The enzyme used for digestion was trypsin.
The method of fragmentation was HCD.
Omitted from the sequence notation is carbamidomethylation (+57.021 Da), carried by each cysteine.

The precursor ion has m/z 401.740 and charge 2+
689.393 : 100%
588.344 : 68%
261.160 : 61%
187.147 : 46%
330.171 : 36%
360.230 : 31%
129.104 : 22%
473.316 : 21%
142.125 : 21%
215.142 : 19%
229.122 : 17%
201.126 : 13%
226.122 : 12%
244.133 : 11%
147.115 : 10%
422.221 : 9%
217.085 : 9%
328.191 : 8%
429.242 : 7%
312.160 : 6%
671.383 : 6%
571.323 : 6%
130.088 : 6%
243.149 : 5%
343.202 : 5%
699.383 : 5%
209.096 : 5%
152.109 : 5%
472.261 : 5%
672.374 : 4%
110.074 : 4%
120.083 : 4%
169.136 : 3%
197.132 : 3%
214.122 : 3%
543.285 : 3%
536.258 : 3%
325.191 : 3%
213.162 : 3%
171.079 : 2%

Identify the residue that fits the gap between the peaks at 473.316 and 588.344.
The spacing comes out at 115.028. That corresponds to aspartate (D), residue mass 115.027.

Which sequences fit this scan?
* ITDIVNK 99%

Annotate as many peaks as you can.
y1 (147.115) | y2 (261.160) | y3 (360.230) | y4 (473.316) | y5 (588.344) | y6 (689.393) | b2 (215.142) | b3 (330.171) | y1-H2O (129.104) | y1-NH3 (130.088) | y2-H2O (243.149) | y2-NH3 (244.133) | y3-NH3 (343.202) | y5-NH3 (571.323) | y6-H2O (671.383) | b2-H2O (197.132) | b3-H2O (312.160) | a2 (187.147) | DI-CO internal (201.126) | IV internal (213.162) | VN internal (214.122) | TD internal (217.085) | DI internal (229.122) | DIV internal (328.191) | TDIV internal (429.242)